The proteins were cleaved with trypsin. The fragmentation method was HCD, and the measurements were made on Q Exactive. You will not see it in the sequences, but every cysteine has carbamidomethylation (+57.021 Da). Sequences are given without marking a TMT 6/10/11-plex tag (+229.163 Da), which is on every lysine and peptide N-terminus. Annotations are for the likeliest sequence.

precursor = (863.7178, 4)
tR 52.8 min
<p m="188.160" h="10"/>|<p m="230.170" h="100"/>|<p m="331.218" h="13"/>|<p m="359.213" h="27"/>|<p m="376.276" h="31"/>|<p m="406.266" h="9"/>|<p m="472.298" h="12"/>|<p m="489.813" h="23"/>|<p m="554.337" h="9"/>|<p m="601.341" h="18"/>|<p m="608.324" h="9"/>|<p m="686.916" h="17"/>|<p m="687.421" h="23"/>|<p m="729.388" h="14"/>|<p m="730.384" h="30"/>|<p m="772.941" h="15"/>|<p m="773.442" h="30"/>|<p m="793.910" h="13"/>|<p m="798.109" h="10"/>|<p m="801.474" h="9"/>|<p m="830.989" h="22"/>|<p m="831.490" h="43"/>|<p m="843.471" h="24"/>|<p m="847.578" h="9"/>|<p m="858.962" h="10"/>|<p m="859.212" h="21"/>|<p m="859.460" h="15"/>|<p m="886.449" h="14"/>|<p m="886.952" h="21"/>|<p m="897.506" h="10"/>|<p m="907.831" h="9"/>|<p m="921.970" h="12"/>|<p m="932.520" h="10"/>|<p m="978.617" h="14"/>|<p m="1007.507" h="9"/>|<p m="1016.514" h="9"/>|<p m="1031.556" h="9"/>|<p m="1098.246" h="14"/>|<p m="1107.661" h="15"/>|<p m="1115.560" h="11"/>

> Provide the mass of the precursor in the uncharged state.
3450.842 Da = 4 × (m/z − 1.00728).

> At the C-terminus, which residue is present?
Lysine (K)

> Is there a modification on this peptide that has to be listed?
Yes: oxidation on M22.

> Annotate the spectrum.
cleaved tag = 230.170 | a1 = 331.218 | b1 = 359.213 | y1 = 376.276 | b2 = 472.298 | b3 = 601.341 | b8^2+ = 608.324 | b10^2+ = 729.388 | b4 = 730.384 | b11^2+ = 793.910 | b5 = 843.471 | y3 = 847.578 | prec-H2O^4+ = 859.212 | prec-NH3^4+ = 859.460 | b14^2+ = 886.449 | b14^2+ M+1 = 886.952 | b15^2+ = 921.970 | b19^2+ = 1115.560

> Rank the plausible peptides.
ELEEISERLEEAGGATSAQVEM(+15.99)NKK - highly likely

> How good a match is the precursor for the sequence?
We calculate m/z 863.7103, so the error is +8.7 ppm.

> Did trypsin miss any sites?
The number of missed sites is 2: after R8 and K24.

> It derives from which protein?
Myosin-8 (Myh8, P13542), residues 1145 to 1169.

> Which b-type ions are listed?
b1, b2, b3, b4, b5, b8, b10, b11, b14, b15 and b19.